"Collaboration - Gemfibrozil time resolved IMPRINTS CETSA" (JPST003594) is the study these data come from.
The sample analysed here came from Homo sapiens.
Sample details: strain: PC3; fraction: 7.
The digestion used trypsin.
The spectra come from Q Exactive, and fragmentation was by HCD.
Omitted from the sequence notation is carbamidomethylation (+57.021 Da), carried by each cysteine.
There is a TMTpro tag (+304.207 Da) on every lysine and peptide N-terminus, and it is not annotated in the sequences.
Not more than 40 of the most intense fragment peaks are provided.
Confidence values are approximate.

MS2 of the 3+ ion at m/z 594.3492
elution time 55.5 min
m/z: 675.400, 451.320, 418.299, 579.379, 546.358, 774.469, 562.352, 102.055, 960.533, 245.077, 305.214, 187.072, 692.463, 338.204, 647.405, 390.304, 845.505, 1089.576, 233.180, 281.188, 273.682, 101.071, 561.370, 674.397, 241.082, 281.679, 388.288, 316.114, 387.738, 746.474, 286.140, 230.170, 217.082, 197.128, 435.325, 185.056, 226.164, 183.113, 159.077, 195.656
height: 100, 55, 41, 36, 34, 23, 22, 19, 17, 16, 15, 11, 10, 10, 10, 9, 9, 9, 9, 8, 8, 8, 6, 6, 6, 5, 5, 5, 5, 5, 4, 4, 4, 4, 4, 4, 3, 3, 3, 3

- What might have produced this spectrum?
  - IQEVADELQK (high)

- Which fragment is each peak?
  101.071: imm(Q), 102.055: imm(E), 159.077: internal AD-CO, 187.072: internal AD, 217.082: internal DE-CO, 226.164: y1++, 245.077: internal DE, 281.679: y2-NH3++, 286.140: internal VAD, 305.214: tag ion, 316.114: internal ADE, 390.304: a1+, 418.299: b1+, 451.320: y1+, 546.358: b2+, 561.370: y2-H2O+, 562.352: y2-NH3+, 579.379: y2+, 647.405: a3+, 675.400: b3+, 692.463: y3+, 746.474: a4+, 774.469: b4+, 845.505: b5+, 960.533: b6+, 1089.576: b7+

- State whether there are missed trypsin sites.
  None present.

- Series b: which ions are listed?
  b1, b2, b3, b4, b5, b6 and b7.

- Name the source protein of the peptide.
  ADP-ribosylation factor 4 (ARF4, P18085), residues 100 to 109.